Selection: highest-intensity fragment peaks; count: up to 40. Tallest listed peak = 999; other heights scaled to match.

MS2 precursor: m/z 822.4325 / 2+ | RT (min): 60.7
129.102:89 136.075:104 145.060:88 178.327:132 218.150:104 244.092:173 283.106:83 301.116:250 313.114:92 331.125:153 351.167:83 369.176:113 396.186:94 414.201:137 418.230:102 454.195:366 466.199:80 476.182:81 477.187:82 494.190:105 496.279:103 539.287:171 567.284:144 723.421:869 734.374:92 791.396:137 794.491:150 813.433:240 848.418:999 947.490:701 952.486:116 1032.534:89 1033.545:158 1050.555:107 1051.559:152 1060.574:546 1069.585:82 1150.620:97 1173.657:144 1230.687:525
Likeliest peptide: QDGIGLLVGGGTSAAEAK
Match confidence: more likely than not, 65%
Competing matches: QDGLGLLVGGGTSAAEAK (less likely, 35%)
Precursor neutral mass: 1642.850 Da
Fragment assignments, assuming the first:
129.102,y1-H2O
218.150,y2
244.092,b2
283.106,b3-H2O
301.116,b3
396.186,b4-H2O
414.201,b4
418.230,y4
454.195,b5-NH3
567.284,b6-NH3
734.374,y8
791.396,y9
813.433,precursor-H2O^2
848.418,y10
947.490,y11
1050.555,b12-H2O
1051.559,b12-NH3
1060.574,y12
1173.657,y13
1230.687,y14

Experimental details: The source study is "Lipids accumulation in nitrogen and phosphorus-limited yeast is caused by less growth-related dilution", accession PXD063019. Species listed for the study: Yarrowia lipolytica and Rhodotorula toruloides. Experimental condition: strain: IFO0880; material: cells; method: label-free data-dependent acquisition, Orbitrap Fusion Lumos. The protease used was trypsin. Dissociation method: HCD.